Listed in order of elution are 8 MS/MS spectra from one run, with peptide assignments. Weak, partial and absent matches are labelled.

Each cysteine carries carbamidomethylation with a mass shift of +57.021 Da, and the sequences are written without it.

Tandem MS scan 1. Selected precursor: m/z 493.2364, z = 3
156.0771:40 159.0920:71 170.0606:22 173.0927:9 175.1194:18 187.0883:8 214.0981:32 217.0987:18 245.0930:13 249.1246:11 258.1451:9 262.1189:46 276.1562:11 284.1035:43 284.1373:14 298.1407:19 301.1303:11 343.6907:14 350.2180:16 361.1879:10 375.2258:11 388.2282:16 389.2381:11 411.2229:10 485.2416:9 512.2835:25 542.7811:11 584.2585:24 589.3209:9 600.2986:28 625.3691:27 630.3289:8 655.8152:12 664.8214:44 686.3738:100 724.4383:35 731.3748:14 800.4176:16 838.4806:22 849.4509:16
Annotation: 156.08 (y1) | 284.14 (y3) | 584.26 (y6) | 630.33 (b5) | 731.37 (b6) | 159.09 (W immonium)
Assignment: KIICDTYGGWGAH
Match confidence: 80%
Other possibilities: anything else (20%)
Measured neutral mass: 1476.687 Da

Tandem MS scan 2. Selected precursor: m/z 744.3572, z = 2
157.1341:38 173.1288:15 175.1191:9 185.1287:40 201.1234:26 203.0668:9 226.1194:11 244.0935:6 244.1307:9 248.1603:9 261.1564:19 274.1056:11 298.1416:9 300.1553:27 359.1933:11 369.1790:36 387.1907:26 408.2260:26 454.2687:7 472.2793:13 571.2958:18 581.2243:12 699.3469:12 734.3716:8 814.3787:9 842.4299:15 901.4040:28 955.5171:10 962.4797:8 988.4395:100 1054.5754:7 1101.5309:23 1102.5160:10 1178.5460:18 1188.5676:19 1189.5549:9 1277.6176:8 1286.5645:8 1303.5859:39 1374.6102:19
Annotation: 261.16 (y2) | 408.23 (y3) | 571.30 (y4) | 699.35 (y5) | 814.38 (y6) | 901.40 (y7) | 988.44 (y8) | 1101.53 (y9) | 1188.57 (y10) | 1303.59 (y11) | 1374.61 (y12) | 185.13 (b2) | 300.16 (b3) | 387.19 (b4) | 244.13 (y2-NH3) | 1286.56 (y11-NH3) | 369.18 (b4-H2O) | 157.13 (a2) | 359.19 (a4) | 173.13 (SI-CO internal) | 201.12 (SI internal) | 203.07 (DS internal) | 244.09 (DQ internal) | 274.11 (ADS internal)
Assignment: IADSISSDQYFNK
Match confidence: 99%
Chemical formula: C65H98N16O24
Bond coverage: 11 of 12
Measured neutral mass: 1486.700 Da
Stretches of unproven order: N12-K13

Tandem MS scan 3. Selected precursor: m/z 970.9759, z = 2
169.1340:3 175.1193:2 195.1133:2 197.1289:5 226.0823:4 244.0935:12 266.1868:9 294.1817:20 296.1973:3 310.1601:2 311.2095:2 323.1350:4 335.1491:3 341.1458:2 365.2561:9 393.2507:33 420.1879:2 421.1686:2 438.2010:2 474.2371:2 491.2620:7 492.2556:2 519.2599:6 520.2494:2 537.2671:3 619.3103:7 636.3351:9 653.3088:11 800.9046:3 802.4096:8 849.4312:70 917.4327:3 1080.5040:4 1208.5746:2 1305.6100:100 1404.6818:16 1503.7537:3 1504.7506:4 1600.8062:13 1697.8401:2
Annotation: 175.12 (y1) | 335.15 (y2) | 802.41 (y4) | 917.43 (y5) | 1080.50 (y6) | 1208.57 (y7) | 1305.61 (y8) | 653.31 (y8^2) | 1404.68 (y9) | 1503.75 (y10) | 1600.81 (y11) | 800.90 (y11^2) | 1697.84 (y12) | 849.43 (y12^2) | 244.09 (b2) | 341.15 (b3) | 438.20 (b4) | 537.27 (b5) | 636.34 (b6) | 226.08 (b2-H2O) | 323.14 (b3-H2O) | 420.19 (b4-H2O) | 421.17 (b4-NH3) | 519.26 (b5-H2O) | 520.25 (b5-NH3) | 619.31 (b6-NH3) | 169.13 (PV-CO internal) | 195.11 (PP internal) | 197.13 (PV internal) | 294.18 (PPV internal) | 296.20 (PVV internal) | 393.25 (PPVV internal) | 1504.75 (y10 13C)
Assignment: ENPPVVPQYDK(bio)ICR
Match confidence: 90%
Chemical formula: C85H133N23O25S2
Bond coverage: 11 of 13
Measured neutral mass: 1939.937 Da
Stretches of unproven order: E1-N2, K11-I12

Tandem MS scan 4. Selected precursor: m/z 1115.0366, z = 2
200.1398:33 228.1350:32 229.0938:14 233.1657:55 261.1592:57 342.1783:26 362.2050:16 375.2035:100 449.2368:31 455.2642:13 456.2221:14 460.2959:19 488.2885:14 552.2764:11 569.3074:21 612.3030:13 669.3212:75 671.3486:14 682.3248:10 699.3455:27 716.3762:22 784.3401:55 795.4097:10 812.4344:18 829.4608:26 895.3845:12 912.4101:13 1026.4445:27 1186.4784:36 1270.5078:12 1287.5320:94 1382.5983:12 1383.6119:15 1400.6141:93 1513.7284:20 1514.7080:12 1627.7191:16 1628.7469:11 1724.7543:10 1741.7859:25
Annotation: 362.21 (y3) | 449.24 (y4) | 612.30 (y5) | 669.32 (y6) | 784.34 (y7) | 912.41 (y8) | 1026.44 (y9) | 1186.48 (y10) | 1287.53 (y11) | 1400.61 (y12) | 1741.79 (y15) | 261.16 (b2) | 375.20 (b3) | 488.29 (b4) | 716.38 (b6) | 829.46 (b7) | 895.38 (y8-NH3) | 1270.51 (y11-NH3) | 1382.60 (y12-H2O) | 1724.75 (y15-NH3) | 699.35 (b6-NH3) | 812.43 (b7-NH3) | 233.17 (a2) | 460.30 (a4) | 200.14 (IN-CO internal) | 228.14 (IN internal) | 229.09 (NN internal) | 342.18 (NIN internal) | 455.26 (ININ internal) | 456.22 (NINN internal) | 1383.61 (y12-H2O 13C)
Assignment: FININNIITCNQN(deam)GYSTNK
Match confidence: 99%
Chemical formula: C95H149N27O33S
Bond coverage: 14 of 18
Measured neutral mass: 2228.059 Da
Stretches of unproven order: F1-I2, T17-K19

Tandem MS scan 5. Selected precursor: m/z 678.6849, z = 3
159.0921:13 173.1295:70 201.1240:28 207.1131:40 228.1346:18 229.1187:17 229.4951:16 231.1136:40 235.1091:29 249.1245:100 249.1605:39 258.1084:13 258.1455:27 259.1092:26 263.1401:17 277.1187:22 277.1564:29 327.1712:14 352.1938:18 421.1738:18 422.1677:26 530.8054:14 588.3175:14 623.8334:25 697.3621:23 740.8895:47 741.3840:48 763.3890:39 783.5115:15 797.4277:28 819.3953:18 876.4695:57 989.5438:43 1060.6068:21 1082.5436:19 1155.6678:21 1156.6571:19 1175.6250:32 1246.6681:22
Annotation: 763.39 (y6) | 876.47 (y7) | 989.54 (y8) | 1060.61 (y9) | 530.81 (y9^2) | 1175.63 (y10) | 588.32 (y10^2) | 1246.67 (y11) | 623.83 (y11^2) | 697.36 (y12^2) | 740.89 (y13^2) | 797.43 (y14^2) | 277.12 (b2) | 258.15 (y2-H2O) | 259.11 (b2-H2O) | 422.17 (b3-H2O) | 741.38 (b13-H2O^2) | 249.12 (a2) | 173.13 (LS-CO internal) | 201.12 (LS internal) | 207.11 (SF-CO internal) | 235.11 (SF internal) | 249.16 (YL-CO internal) | 258.11 (ADA internal) | 277.16 (YL internal) | 421.17 (SFAD internal)
Assignment: EFYLSFADALLTKEEEK isolated at M+1
Match confidence: 90%
Chemical formula: C94H141N19O31
Bond coverage: 10 of 16
Measured neutral mass: 2033.033 Da (M+1 peak)
Stretches of unproven order: E1-F2, T12-K17

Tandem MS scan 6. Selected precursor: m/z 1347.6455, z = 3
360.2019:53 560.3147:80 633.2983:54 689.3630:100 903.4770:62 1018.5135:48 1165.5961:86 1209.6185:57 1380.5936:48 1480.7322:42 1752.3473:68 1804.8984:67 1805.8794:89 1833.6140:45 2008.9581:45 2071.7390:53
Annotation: 360.20 (y3) | 560.31 (y5) | 689.36 (y6) | 903.48 (y8) | 1018.51 (y9) | 1165.60 (y10) | 1804.90 (y16) | 1209.62 (b11)
Assignment: VLGVGVTYQEYPETM(ox)LYNCPNNSNLFDTIESLQGR isolated at M+3
Match confidence: 40%
Other possibilities: VLGVGVTYQEYPETM(ox)LYNCPNNSN(deam)LFDTIESLQGR isolated at M+2 (15%); anything else (45%)
The 1 Da shift has two readings: isotope or deamidation.
Measured neutral mass: 4039.915 Da (M+3 peak)

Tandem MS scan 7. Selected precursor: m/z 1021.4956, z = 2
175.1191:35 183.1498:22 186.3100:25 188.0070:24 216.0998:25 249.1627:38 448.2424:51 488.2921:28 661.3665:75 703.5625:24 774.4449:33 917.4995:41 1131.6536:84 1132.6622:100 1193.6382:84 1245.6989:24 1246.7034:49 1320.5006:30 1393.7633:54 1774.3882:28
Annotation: 175.12 (y1) | 661.37 (y5) | 774.44 (y6) | 1131.65 (y9) | 1245.70 (y10) | 1132.66 (y9 13C) | 1246.70 (y10 13C)
Assignment: EEYENMNPFLIPEIFR isolated at M+1
Match confidence: 90%
Chemical formula: C94H137N21O28S
Bond coverage: 5 of 15
Measured neutral mass: 2040.977 Da (M+1 peak)
Stretches of unproven order: E1-M6, P8-L10, P12-F15

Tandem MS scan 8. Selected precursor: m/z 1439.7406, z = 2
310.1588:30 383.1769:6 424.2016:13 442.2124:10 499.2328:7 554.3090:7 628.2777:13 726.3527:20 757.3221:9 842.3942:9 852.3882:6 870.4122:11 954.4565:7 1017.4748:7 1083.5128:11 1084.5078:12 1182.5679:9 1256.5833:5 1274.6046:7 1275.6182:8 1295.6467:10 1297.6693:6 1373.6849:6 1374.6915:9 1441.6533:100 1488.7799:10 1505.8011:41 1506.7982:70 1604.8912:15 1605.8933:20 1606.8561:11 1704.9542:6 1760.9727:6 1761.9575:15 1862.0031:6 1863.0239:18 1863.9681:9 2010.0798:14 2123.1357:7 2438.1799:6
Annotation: 554.31 (y5) | 726.35 (y7) | 954.46 (y9) | 1083.51 (y10) | 1182.57 (y11) | 1295.65 (y12) | 1505.80 (y14) | 1604.89 (y15) | 1760.97 (y17) | 1862.00 (y18) | 442.21 (b2) | 499.23 (b3) | 628.28 (b4) | 757.32 (b5) | 870.41 (b6) | 1017.47 (b7) | 1274.60 (b10) | 1373.68 (b11) | 1488.78 (y14-NH3) | 424.20 (b2-H2O) | 852.39 (b6-H2O) | 1256.58 (b10-H2O) | 1084.51 (y10 13C) | 1275.62 (b10 13C) | 1374.69 (b11 13C) | 1506.80 (y14 13C) | 1605.89 (y15 13C)
Assignment: SK(bio)GEELFTGVVPILVELDGDVNGHK
Match confidence: 90%
Chemical formula: C128H204N32O41S
Bond coverage: 15 of 24
Measured neutral mass: 2877.467 Da
Stretches of unproven order: S1-K2, G9-V10, P12-I13, L17-D18, G19-D20, V21-K25

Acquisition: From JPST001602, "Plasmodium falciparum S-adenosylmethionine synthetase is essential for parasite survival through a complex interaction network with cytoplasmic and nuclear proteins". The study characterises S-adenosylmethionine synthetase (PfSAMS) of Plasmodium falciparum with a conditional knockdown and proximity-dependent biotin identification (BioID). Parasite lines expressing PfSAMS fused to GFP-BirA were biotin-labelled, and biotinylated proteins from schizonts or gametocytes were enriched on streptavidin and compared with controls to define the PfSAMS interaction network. Conditions of this sample: organism: Plasmodium falciparum; strain: NF54; extract: streptavidin pull-down of biotinylated proteins; method: nanoLC-MS/MS Orbitrap Exploris 480 DDA positive mode. Enzyme: trypsin. Fragmentation mode: HCD.